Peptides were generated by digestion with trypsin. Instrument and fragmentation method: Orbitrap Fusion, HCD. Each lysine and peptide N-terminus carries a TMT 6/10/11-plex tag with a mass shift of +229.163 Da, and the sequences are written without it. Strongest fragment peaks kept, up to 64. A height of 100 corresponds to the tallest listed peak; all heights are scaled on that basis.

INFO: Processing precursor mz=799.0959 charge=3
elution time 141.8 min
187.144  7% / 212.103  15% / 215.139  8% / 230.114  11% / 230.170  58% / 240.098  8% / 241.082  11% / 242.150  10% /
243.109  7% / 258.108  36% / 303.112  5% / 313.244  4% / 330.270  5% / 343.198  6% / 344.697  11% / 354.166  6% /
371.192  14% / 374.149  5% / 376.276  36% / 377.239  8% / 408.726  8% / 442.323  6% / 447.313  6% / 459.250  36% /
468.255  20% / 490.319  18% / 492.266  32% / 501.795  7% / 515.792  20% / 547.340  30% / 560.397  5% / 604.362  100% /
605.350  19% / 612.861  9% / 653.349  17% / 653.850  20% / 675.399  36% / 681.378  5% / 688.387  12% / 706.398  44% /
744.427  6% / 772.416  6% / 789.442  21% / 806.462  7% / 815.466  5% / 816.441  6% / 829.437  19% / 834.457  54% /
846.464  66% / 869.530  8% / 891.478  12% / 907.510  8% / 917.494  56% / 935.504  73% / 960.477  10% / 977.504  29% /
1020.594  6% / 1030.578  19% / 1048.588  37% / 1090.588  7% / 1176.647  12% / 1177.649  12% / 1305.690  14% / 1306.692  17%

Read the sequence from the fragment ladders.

The precursor at m/z 799.0959 with charge 3+ has a neutral mass of 2394.266 Da.

The y series is read from the C-terminus and starts from water plus a proton (19.018):
y1 376.276: +357.258 = K(+229.16)
y2 490.319: +114.043 = N
y3 547.340: +57.021 = G
y4 604.362: +57.022 = G
y5 675.399: +71.037 = A
y6 789.442: +114.043 = N
y7 846.464: +57.022 = G
y8 977.504: +131.040 = M
y9 1090.588: +113.084 = L/I
Last y ion to whole peptide (MH+): 1304.69 = a stretch that the mass alone does not identify

b series, reading in from the N-terminus, initial value a proton (1.007):
b1 377.239: +376.232 = F with the terminal +229.16
b2 492.266: +115.027 = D
b3 605.350: +113.084 = L/I
b4 706.398: +101.048 = T
b5 834.457: +128.059 = Q
b6 935.504: +101.047 = T
b7 1048.588: +113.084 = L/I
b8 1176.647: +128.059 = Q
b9 1305.690: +129.043 = E

The matched sequence, FDLTQTIQELMGNAGGNK, has a theoretical mass of 2394.262 Da. The masses do not tell L from I, so that choice is not read from the ladders.

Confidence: near certain, 99%
Fragment annotation: 187.144 int LT-CO, 212.103 int TQ-H2O, 215.139 int LT, 230.114 int TQ, 230.170 tag ion, 240.098 int QE-H2O, 242.150 int IQ, 243.109 int GNA, 258.108 int QE, 303.112 int MGN, 343.198 int LTQ, 371.192 int IQE, 374.149 int MGNA, 376.276 y1, 377.239 b1, 490.319 y2, 492.266 b2, 547.340 y3, 604.362 y4, 605.350 b3, 675.399 y5, 688.387 b4-H2O, 706.398 b4, 772.416 y6-NH3, 789.442 y6, 806.462 a5, 816.441 b5-H2O, 829.437 y7-NH3, 834.457 b5, 846.464 y7, 907.510 a6, 917.494 b6-H2O, 935.504 b6, 960.477 y8-NH3, 977.504 y8, 1020.594 a7, 1030.578 b7-H2O, 1048.588 b7, 1090.588 y9, 1176.647 b8, 1177.649 b8 M+1, 1305.690 b9, 1306.692 b9 M+1